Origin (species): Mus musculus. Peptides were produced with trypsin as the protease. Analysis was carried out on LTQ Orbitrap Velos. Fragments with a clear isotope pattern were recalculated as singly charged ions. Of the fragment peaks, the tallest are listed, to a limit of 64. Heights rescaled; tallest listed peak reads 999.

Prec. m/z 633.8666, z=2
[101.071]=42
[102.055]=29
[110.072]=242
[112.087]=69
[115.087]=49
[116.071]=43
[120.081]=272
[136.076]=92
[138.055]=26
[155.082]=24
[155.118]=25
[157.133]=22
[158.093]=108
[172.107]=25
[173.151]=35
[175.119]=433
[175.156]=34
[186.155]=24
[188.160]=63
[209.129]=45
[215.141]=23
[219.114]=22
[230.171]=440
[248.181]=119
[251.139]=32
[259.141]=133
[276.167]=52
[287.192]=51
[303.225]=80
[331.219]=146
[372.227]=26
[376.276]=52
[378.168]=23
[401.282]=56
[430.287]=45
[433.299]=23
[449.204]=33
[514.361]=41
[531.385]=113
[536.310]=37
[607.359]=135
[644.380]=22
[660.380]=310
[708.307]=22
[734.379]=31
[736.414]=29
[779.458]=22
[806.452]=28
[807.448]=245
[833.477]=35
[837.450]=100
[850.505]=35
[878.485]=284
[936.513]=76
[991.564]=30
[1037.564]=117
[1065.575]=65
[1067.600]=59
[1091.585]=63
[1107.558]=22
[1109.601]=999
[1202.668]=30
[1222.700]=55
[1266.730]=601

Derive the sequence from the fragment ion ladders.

The precursor at m/z 633.8666 with charge 2+ has a neutral mass of 1265.719 Da.

y ladder as read from the C-terminus, with water plus a proton (19.018) as the base:
y1 175.119: +156.101 = R
y2 276.167: +101.048 = T
y? 607.359: +331.192 = a gap of unknown composition
y? 837.450: +230.091 = tentatively E + T, or M + V, order unknown
y? 936.513: +99.063 = V
Spacing between the final y ion and MH+: 330.21 = T with the terminal +229.16

b ions in order from the N-terminus, measured from a proton (1.007):
b1 331.219: +330.212 = T with the terminal +229.16
b2 430.287: +99.068 = V
b4 660.380: +230.093 = tentatively E + T, or M + V, order unknown
b5 807.448: +147.068 = F
b6 878.485: +71.037 = A
b7 991.564: +113.079 = L/I
From the final b ion to the full peptide (MH+, water subtracted): 257.15 = tentatively R + T, order unknown

Together the steps give [TMT6plex]-TV[230.093 Da]FALTR, with each open stretch written as its mass. Mass does not tell L from I, so L stands for either.

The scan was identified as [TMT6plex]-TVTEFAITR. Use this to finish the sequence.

TE weighs 230.090, for the gap of 230.093.
The whole peptide comes to 1265.718 Da, against 1265.719 measured.

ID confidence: 99%
Peak labels: imm(E) (102.06); imm(R-17) (112.09); imm(F) (120.08); y1-17 (158.09); y1 (175.12); tag ion (230.17); y2-17 (259.14); y2 (276.17); a1 (303.23); b1 (331.22); y3-17 (372.23); int(TEF) (378.17); b2 (430.29); int(TEFA) (449.20); y5 (607.36); b4 (660.38); a5 (779.46); b5 (807.45); y7 (837.45); b6 (878.49); y8 (936.51); b7 (991.56); parent (1266.73)